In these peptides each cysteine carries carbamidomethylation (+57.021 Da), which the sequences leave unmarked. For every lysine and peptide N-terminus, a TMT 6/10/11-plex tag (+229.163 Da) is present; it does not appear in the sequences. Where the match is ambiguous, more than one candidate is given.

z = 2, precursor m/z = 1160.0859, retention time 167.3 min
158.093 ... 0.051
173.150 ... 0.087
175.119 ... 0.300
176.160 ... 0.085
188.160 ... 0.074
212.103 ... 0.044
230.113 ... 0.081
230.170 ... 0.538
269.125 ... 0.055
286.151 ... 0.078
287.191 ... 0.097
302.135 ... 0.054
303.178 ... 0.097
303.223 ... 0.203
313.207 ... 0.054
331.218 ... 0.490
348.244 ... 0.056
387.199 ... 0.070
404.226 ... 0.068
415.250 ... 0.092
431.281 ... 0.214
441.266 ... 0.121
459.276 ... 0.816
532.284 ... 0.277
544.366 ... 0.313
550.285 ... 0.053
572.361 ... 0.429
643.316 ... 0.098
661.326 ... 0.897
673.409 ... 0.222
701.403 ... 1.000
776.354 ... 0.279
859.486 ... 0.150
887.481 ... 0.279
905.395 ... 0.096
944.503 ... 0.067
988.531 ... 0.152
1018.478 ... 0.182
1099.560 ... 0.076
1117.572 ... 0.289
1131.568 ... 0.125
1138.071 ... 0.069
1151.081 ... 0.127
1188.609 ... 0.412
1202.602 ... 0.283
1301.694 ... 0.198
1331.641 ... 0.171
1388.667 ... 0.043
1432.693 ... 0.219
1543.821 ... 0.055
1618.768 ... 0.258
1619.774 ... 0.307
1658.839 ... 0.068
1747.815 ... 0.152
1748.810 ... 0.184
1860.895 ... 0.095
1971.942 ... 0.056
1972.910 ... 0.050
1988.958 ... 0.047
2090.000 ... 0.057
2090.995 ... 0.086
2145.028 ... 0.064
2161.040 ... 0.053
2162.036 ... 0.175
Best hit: TQLEWTEAILEDEQTQR, secure, 99%
PTMs: only the fixed ones; Formula: C97[13C]4H160N25[15N]O36; Calculated monoisotopic mass: 2318.1593 Da; Explained intensity: 89%; Organism: Homo sapiens
Assignments:
* 701.40 = b4
* 661.33 = y5
* 459.28 = b2
* 230.17 = intact tag
* 331.22 = b1
* 572.36 = b3
* 1188.61 = b8
* 544.37 = a3
* 1619.77 = y13 isotope
* 175.12 = y1
* 1117.57 = b7
* 1202.60 = y10
* 887.48 = b5
* 776.35 = y6
* 532.28 = y4
* 1618.77 = y13
* 673.41 = a4
* 1432.69 = y12
* 431.28 = a2
* 303.22 = a1
* 1301.69 = b9
* 1748.81 = y14 isotope
* 1018.48 = y8
* 1331.64 = y11
* 988.53 = b6
* 1747.82 = y14
* 859.49 = a5
* 1151.08 = parent-H2O(2+)
* 1131.57 = y9
* 441.27 = b2-H2O
* 643.32 = y5-H2O
* 303.18 = y2
* 905.40 = y7
* 1860.90 = y15
* 230.11 = internal QT
* 286.15 = y2-NH3
* 1099.56 = b7-H2O
* 387.20 = y3-NH3
* 1658.84 = b12
* 404.23 = y3
* 1971.94 = y16-NH3
* 1543.82 = b11
* 302.14 = internal TEA
* 158.09 = y1-NH3
* 1988.96 = y16
* 212.10 = internal QT-H2O

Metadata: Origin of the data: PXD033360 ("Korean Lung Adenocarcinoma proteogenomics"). The biological material was derived from Homo sapiens. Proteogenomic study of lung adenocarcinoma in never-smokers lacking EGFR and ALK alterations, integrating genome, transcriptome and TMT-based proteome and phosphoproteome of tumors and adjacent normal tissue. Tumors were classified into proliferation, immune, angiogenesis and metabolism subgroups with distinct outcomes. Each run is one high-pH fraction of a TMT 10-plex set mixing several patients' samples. Recorded for this sample: material: lung tissue; clinical group: never-smoker lung adenocarcinoma without EGFR or ALK alteration; extract: tryptic peptides, high-pH reversed-phase fraction, global proteome; fraction: 18. Proteins were proteolysed with trypsin. Setup: Q Exactive, HCD.